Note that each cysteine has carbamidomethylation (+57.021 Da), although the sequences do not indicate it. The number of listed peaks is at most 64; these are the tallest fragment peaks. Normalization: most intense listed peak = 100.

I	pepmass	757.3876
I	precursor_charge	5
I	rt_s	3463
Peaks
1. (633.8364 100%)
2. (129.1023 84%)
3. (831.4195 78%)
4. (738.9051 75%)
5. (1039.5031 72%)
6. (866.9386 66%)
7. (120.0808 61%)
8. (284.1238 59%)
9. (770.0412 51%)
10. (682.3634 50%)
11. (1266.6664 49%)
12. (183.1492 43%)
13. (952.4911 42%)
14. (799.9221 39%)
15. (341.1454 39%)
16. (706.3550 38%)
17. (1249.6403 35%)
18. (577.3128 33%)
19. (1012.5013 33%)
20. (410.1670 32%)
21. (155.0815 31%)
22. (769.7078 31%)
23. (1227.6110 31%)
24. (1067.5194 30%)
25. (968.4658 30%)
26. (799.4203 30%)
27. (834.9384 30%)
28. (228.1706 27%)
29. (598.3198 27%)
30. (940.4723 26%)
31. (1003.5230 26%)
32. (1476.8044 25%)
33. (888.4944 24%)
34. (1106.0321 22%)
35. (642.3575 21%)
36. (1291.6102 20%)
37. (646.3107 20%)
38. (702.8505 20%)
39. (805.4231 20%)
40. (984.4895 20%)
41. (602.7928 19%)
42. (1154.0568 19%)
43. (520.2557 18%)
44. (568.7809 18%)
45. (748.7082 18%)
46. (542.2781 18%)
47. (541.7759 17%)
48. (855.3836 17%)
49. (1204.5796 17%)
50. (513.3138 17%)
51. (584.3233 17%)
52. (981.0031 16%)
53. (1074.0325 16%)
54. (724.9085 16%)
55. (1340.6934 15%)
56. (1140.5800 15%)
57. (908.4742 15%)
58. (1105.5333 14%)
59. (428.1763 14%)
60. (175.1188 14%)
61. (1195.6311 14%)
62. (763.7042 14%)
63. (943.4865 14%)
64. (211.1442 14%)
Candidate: VKPFIEHCALAPLPGEGSFAGSILSHDFVEAALM[Oxidation]R (confidence 99%)
Elemental formula: C171H264N44O49S2; Mass error: +1.5 ppm; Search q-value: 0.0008; Protein: Glucans biosynthesis glucosyltransferase H (mdoH, P62518); Observed mass: 3781.902 Da; Stretches of unproven order: V1-K2, P3-A9, G15-E16, G17-S18, G21-I23, A31-M34
Interpreted peaks:
y1 +R 175.1188
y5 577.3128
y6 +E 706.3550
y7 +V 805.4231
y8 +F 952.4911
y9 +D 1067.5194
y10 +H 1204.5796
y10²⁺ 602.7928
y11 +S 1291.6102
y11²⁺ 646.3107
y12²⁺ +L 702.8505
y15²⁺ +GSI 831.4195
y16²⁺ +A 866.9386
y17²⁺ +F 940.4723
y19²⁺ +GS 1012.5013
y21²⁺ +GE 1105.5333
y22²⁺ +P 1154.0568
y22³⁺ 769.7078
b2 +VK 228.1706
b9²⁺ 541.7759
b10 +L 1195.6311
b10²⁺ 598.3198
b11 +A 1266.6664
b11²⁺ 633.8364
b12²⁺ +P 682.3634
b13 +L 1476.8044
b13²⁺ 738.9051
y5-CH4SO 513.3138
y6-CH4SO 642.3575
y8-CH4SO 888.4944
y9-CH4SO 1003.5230
y10-CH4SO 1140.5800
y11-CH4SO 1227.6110
y12-CH4SO 1340.6934
y15-CH4SO²⁺ 799.4203
y16-CH4SO²⁺ 834.9384
y17-CH4SO²⁺ 908.4742
b2-NH3 211.1442
b11-NH3 1249.6403
b18-H2O²⁺ 943.4865
int PG 155.0815
int PGE 284.1238
int PGEG 341.1454
int PGEGS 428.1763
imm(F) 120.0808
b9²⁺ 13C 542.2781
y22³⁺ 13C 770.0412
y15-CH4SO²⁺ 13C 799.9221
y21²⁺ 13C 1106.0321

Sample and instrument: Material from Escherichia coli was analysed. Experimental condition: run type: fraction series; strain: K12; material: cells; treatment: photo-leucine labelling and in-cell UV crosslinking; dose: 0.75 mM photo-leucine; time: 22 h growth; medium: M9 minimal medium with 0.2% glucose; extract: membrane fraction, crosslinked peptides enriched by SCX and SEC; fraction: SCX20_SEC6. Proteolysis: trypsin. The measurements were made on Orbitrap Fusion Lumos.